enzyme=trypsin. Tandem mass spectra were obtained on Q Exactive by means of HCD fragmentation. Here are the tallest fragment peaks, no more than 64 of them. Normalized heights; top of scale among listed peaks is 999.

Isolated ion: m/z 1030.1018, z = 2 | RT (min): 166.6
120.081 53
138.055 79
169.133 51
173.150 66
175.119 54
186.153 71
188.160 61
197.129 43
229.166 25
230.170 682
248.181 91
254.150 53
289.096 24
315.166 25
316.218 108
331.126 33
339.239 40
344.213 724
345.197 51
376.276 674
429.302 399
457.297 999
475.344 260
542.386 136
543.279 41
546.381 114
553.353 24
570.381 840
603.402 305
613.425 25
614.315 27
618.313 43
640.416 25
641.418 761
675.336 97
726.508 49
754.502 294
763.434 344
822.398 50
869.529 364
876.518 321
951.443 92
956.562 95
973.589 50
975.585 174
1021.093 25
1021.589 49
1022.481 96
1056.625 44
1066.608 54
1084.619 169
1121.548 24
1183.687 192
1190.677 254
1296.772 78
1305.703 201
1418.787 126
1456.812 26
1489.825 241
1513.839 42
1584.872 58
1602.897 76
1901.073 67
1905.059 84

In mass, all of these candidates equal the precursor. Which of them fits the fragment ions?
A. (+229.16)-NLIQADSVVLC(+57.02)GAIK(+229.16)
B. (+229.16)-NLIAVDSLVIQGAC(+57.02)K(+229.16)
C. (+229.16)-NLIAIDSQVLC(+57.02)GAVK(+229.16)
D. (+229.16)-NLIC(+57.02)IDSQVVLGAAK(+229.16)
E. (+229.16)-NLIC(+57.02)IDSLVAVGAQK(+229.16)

Answer: C

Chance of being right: 0.99
Peak labels:
  376.276 y1
  475.344 y2
  546.381 y3
  603.402 y4
  763.434 y5
  876.518 y6
  975.585 y7
  1190.677 y9
  1305.703 y10
  1418.787 y11
  1489.825 y12
  1602.897 y13
  344.213 b1
  457.297 b2
  570.381 b3
  641.418 b4
  754.502 b5
  869.529 b6
  956.562 b7
  1084.619 b8
  1183.687 b9
  1296.772 b10
  1456.812 b11
  1584.872 b13
  553.353 b3-NH3
  1066.608 b8-H2O
  316.218 a1
  429.302 a2
  542.386 a3
  613.425 a4
  726.508 a5
  1056.625 a8
  1021.093 p-H2O²⁺
  1021.589 p-NH3²⁺
  289.096 C(+57.02)GA internal
  315.166 SQV internal
  331.126 DSQ internal
  230.170 tag ion